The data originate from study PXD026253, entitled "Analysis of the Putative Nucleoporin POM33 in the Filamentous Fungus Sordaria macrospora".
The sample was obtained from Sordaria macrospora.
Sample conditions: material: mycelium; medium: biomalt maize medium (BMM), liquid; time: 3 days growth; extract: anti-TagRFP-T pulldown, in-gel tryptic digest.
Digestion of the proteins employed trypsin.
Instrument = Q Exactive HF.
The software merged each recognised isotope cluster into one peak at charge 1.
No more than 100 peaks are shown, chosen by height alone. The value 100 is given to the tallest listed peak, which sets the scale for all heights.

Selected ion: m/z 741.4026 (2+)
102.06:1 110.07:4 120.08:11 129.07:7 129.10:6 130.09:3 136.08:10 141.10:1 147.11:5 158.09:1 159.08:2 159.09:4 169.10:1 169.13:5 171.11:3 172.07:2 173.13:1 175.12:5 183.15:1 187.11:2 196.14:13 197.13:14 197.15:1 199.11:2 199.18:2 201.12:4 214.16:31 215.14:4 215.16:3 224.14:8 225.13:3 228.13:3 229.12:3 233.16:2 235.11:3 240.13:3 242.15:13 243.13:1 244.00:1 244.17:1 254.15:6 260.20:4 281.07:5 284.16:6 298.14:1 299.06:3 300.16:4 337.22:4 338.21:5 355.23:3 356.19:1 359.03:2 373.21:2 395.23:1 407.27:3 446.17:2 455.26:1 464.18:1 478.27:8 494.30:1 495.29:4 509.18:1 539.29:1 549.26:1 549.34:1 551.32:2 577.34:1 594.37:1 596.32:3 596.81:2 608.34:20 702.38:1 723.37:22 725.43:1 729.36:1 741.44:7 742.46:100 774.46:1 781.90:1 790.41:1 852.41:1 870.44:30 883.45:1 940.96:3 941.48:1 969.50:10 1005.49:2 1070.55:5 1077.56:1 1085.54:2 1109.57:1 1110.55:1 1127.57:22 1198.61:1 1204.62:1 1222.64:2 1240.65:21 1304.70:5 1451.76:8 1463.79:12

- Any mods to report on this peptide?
  Yes, the peptide is modified: deamidation on N8.

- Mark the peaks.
  a2: 214.16
y8: 870.44
y7: 723.37
y11: 1127.57
y12: 1240.65
y6: 608.34
b2: 242.15
imm(F): 120.08
y9: 969.50
b2-H2O: 224.14
y1-H2O: 129.10
y10: 1070.55
y1: 147.11
b3-NH3: 338.21
y2: 260.20
b5-H2O: 495.29
int(TV): 201.12
b3-H2O: 337.22
b2-NH3: 225.13
b3: 355.23
y1-NH3: 130.09
int(SF): 235.11
y3: 407.27
int(LG): 171.11
a2+i: 215.16
y5: 551.32
y12-H2O: 1222.64
int(GT): 159.08
b4-NH3: 395.23
int(TV-CO): 173.13
y11-H2O: 1109.57
y4: 494.30
b6-H2O: 594.37
y11-NH3: 1110.55

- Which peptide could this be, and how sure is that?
  * QILGTVFN[+0.9840]GGSFLK: secure